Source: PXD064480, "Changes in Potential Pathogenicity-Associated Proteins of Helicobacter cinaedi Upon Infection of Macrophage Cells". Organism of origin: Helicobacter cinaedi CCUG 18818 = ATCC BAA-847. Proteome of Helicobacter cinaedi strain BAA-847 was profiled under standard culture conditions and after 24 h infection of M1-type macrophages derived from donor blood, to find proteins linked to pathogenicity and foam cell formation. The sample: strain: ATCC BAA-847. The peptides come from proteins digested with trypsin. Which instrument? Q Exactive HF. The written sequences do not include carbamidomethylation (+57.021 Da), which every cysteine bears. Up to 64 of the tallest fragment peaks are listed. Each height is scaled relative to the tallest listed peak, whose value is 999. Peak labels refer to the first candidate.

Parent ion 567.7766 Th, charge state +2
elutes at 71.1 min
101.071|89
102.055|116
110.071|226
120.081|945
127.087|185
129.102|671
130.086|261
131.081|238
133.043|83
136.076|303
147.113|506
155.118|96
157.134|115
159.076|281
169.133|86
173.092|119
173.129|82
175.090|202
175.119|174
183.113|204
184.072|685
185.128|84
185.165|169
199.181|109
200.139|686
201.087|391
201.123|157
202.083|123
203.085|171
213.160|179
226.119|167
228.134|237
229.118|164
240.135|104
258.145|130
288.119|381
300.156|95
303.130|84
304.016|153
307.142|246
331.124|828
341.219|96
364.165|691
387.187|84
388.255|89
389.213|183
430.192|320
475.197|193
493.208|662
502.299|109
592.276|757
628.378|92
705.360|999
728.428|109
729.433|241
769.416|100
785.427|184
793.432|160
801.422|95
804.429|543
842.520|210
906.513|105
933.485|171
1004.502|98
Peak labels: y1-18 at 129.102, y1 at 147.113, y1-17 at 130.086, a2 at 175.090, y7 at 785.427, y4 at 389.213, b2 at 203.085, y5 at 502.299
Possible identities: {"AMM[Oxidation]PWIGANK": "high, 90%"}
Calculated mass: 1133.5362 Da
Precursor mass error: +2.2 ppm
Intensity explained: 14%
Backbone bonds with an ion: 5 of 9
Protein: Ketol-acid reductoisomerase (NADP(+)) (ilvC, A0AAI8MPY0)
Stretches of unproven order: A1-M2, P4-W5, G7-N9